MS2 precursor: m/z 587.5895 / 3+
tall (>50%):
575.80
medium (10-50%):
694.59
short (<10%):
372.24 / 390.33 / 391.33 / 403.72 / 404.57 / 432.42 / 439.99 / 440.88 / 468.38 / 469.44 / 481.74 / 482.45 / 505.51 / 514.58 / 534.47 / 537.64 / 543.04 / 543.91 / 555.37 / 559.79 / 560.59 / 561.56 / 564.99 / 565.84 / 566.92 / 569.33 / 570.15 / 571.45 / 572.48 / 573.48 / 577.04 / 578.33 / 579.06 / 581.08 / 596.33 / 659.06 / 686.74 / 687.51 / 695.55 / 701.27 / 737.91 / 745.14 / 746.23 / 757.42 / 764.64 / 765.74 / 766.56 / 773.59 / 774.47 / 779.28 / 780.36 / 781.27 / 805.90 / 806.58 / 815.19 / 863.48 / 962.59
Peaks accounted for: {"687.51": "y12(2+)", "579.06": "y10(2+)", "766.56": "y14(2+)", "863.48": "y7", "578.33": "y4-18", "481.74": "y8(2+)", "432.42": "y7(2+)", "806.58": "y6", "659.06": "y11(2+)", "737.91": "y13(2+)"}
Candidates, best first:
- (fo)-NSGTGC(cam)GHVGPINC(cam)FR	85%
Modified residues: formylation on the N-terminus, carbamidomethylation on C6 and carbamidomethylation on C14 | Chemical formula: C71H109N25O24S2 | Calculated monoisotopic mass: 1759.7519 Da | Error: -3.0 ppm | Explained intensity: 16% | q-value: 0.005 | Stretches of unproven order: N1-S2, G7-H8, P11-R16

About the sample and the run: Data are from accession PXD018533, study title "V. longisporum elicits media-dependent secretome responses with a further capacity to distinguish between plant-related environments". Species of origin: Verticillium longisporum. The sample: strain: Vl43; material: culture supernatant (exoproteome); medium: simulated xylem medium; time: 4 days in test medium after 4 days pre-culture. Digest: trypsin. Precursors were fragmented using CID; instrument: LTQ Orbitrap Velos. The fragment scans are low resolution (about ±0.5 m/z).